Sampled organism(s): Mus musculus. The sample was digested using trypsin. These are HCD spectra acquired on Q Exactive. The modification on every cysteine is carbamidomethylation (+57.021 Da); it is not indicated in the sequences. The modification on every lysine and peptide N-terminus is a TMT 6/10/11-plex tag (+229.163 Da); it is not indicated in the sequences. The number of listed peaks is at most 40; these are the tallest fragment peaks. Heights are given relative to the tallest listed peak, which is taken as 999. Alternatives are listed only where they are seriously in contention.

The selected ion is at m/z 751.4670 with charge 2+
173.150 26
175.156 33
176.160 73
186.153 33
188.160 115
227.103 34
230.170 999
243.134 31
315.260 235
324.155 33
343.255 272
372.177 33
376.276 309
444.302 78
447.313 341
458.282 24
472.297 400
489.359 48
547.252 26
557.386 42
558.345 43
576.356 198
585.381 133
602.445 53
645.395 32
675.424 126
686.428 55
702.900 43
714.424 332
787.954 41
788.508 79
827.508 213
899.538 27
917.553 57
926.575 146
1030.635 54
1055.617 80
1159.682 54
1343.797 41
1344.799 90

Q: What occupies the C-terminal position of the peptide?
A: K (lysine).

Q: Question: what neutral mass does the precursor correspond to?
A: The neutral mass is 1500.919 Da, from (m/z − 1.00728) × 2.

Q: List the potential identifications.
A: IELELVEAK
Confidence: 0.99

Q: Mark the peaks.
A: 230.170 tag ion | 243.134 internal-EL | 315.260 a1 | 343.255 b1 | 372.177 internal-ELE | 376.276 y1 | 444.302 a2 | 447.313 y2 | 472.297 b2 | 557.386 a3 | 558.345 y3-18 | 576.356 y3 | 585.381 b3 | 675.424 y4 | 686.428 a4 | 714.424 b4 | 788.508 y5 | 827.508 b5 | 899.538 y6-18 | 917.553 y6 | 926.575 b6 | 1030.635 y7 | 1055.617 b7 | 1159.682 y8

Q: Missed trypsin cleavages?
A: Zero missed sites.

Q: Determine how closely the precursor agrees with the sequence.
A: m/z (calc) = 751.4657; error = +1.7 ppm.

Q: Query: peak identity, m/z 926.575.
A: m/z 926.575 is labelled b6, which refers to the first 6 residues (IELELV), charge 1+.

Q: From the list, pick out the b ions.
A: b1, b2, b3, b4, b5, b6 and b7.